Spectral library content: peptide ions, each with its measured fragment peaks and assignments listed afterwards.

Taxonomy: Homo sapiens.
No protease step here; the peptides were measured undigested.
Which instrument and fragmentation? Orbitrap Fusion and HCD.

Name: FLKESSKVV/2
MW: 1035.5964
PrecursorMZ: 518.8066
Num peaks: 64
84.081 26 imm K-NH3
86.096 17 imm L/I
91.057 6
110.071 4
118.086 6 y1
120.081 54 imm F
129.102 65
149.045 2
167.055 26
171.113 2
173.481 2
183.149 2
198.124 3
203.118 7
216.134 6
217.155 9 y2
223.064 3
225.043 3
233.165 26 a2
239.095 8
240.134 4
242.186 4
251.122 5
258.145 2
261.160 7 b2
278.081 2
281.051 5
283.030 3
299.062 100
303.167 3 b5^2+
312.131 3
330.190 2
344.976 15
359.029 11
380.217 2 y7-NH3^2+
384.224 2
388.730 6 y7^2+
402.236 4 int. SSKV
410.732 4 b7^2+
414.198 3
415.037 20
432.209 4 int. KESS
445.271 3 y8^2+
446.269 7
451.261 7 b8-H2O^2+
460.266 17 b8^2+
503.108 20
509.801 3 prec-H2O^2+
513.267 6
531.278 7
560.304 14
605.330 3 b5
630.346 2 y6-H2O
641.361 9
648.357 6 y6
659.372 8
673.387 4
674.351 2 b6-H2O
692.360 4 b6
754.445 2
757.420 3
776.451 15 y7
820.456 14 b7
889.533 2 y8
Chance of being right: 0.99

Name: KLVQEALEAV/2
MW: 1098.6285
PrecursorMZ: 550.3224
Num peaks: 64
84.044 14 imm E-H2O
84.081 23 imm K-NH3
86.096 69 imm L/I
101.071 5 imm Q
102.055 24 imm E
104.053 3
110.071 5
118.086 60 y1
120.081 10
129.102 15
132.102 4
136.076 30
143.118 10
157.134 9 int. AL-CO
171.113 4 y2-H2O
173.092 3 int. EA-CO
185.129 6 int. AL
189.124 56 y2
197.129 4
199.181 7
200.140 4 int. VQ-CO
201.087 7 int. EA
215.139 6 int. LE-CO
227.176 4
228.135 5 int. VQ
239.095 4
243.134 11 int. LE
249.160 15
258.109 4 int. QE
277.155 6
300.156 5 y3-H2O
314.172 5 int. EAL
318.166 8 y3
329.146 6 int. QEA
341.255 9 b3
357.177 5 int. VQE
366.214 4
391.743 4 b7^2+
428.215 5 int. VQEA
437.184 21
442.267 4
452.288 4 b4-NH3
456.264 26 b8^2+
469.314 5 b4
491.703 4
491.783 53 b9^2+
533.317 6
541.317 15 prec-H2O^2+
598.357 11 b5
627.190 4
651.383 4 b6-H2O
652.369 4 b6-NH3
669.394 30 b6
707.383 8
754.483 4 a7
759.388 4 y7
782.477 42 b7
784.414 3
822.411 19
873.360 8
883.523 4 a8
894.499 5 b8-NH3
911.520 100 b8
982.557 49 b9
Chance of being right: 0.99

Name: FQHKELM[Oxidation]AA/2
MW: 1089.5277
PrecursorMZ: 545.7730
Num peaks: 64
84.045 8 imm E-H2O
84.081 46 imm K-NH3
86.097 15 imm L/I
101.071 18 imm Q
110.072 48 imm H
120.081 85 imm F
129.067 10
129.103 66
155.082 7
161.093 11 y2
165.103 33
166.054 6
173.479 15
173.488 6
186.124 8
222.125 7
239.152 13
240.136 14
257.162 7
259.110 11 b2-NH3
266.163 13
276.136 18 b2
288.205 6
296.169 10
306.158 7
334.200 6
376.211 6 y7-CH4SO^2+
377.196 8
408.210 8 y7^2+
413.196 10 b3
416.213 7
418.246 9
433.734 22
454.270 9
463.235 6 y8-H2O^2+
465.733 10 b7^2+
466.234 20
469.251 10
473.270 6
473.762 9
496.257 7
501.252 9 b8^2+
513.777 17 prec-CH4SO^2+
528.258 9
528.802 6
536.263 6
536.333 7
536.768 9 prec-H2O^2+
536.828 23
591.331 18
600.340 11
601.344 17
662.365 5
667.392 7
678.355 9 y6
722.400 16
726.362 6
738.431 6
751.415 13 y7-CH4SO
783.420 6 b6
815.414 42 y7
817.418 10
835.485 100
961.472 8
Chance of being right: 0.99

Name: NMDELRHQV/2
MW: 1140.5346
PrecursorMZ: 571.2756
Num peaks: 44
84.044 29 imm E-H2O
84.081 39
86.096 25 imm L/I
87.055 14 a1
88.039 20 imm D
101.071 27 imm Q
104.053 27 imm M
106.074 8
110.071 56 imm H
122.170 8
129.102 37
153.065 12
159.058 9
170.092 66
173.481 53
186.946 9
210.545 8
218.096 36 a2
228.135 25 y2-H2O
229.064 18 b2-NH3
229.119 18 y2-NH3
246.091 14 b2
249.146 13
265.926 8
383.203 12 y3
399.235 12 int. ELR
434.712 9
512.319 11
512.736 16 b8^2+
514.257 13 y8^2+
539.305 11 y4
553.321 11
562.717 11
562.763 45 prec-NH3^2+
609.525 10
652.388 33 y5
726.024 9
759.346 19 b6
781.429 34 y6
816.226 11
830.839 10
896.456 100 y7
1037.485 17
1140.662 10
Chance of being right: 0.99